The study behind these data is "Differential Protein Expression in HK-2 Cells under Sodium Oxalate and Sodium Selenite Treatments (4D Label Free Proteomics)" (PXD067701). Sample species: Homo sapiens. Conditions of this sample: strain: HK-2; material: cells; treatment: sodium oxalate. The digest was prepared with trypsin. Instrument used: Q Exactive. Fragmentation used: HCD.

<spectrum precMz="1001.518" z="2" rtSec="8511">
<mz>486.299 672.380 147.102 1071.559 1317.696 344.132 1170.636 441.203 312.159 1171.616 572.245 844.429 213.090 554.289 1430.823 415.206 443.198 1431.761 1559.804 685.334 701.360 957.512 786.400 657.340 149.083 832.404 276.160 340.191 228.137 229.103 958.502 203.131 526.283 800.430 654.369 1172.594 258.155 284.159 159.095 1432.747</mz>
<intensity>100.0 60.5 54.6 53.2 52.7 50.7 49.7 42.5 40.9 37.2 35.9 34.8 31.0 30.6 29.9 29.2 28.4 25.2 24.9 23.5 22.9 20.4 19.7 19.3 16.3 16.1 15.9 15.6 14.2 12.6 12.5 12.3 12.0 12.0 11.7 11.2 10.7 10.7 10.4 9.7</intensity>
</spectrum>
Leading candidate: MPDVELFVNLGDWPLEK
ID confidence: 99%
Also possible: -
Mods: none
Molecular formula: C93H140N20O27S
Monoisotopic mass: 2000.9918 Da
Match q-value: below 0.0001
Protein: Protein O-glucosyltransferase 2 (POGLUT2, Q6UW63)
Taxon: Homo sapiens
Observed mass: 2001.021 Da
Residues the ladder does not order: M1-P2, G11-D12, P14-L15, E16-K17
Fragment matches:
486.299 y4
672.380 y5
1071.559 y9
1317.696 y11
344.132 b3
1170.636 y10
441.203 PDVE internal
312.159 PDV internal
572.245 b5
844.429 y7
213.090 PD internal
554.289 PDVEL internal
415.206 a4
443.198 b4
1559.804 y13
685.334 b6
701.360 PDVELF internal
957.512 y8
657.340 a6
832.404 b7
276.160 y2
340.191 PLE internal
228.137 NL internal
229.103 b2
654.369 y5-H2O
159.095 immonium W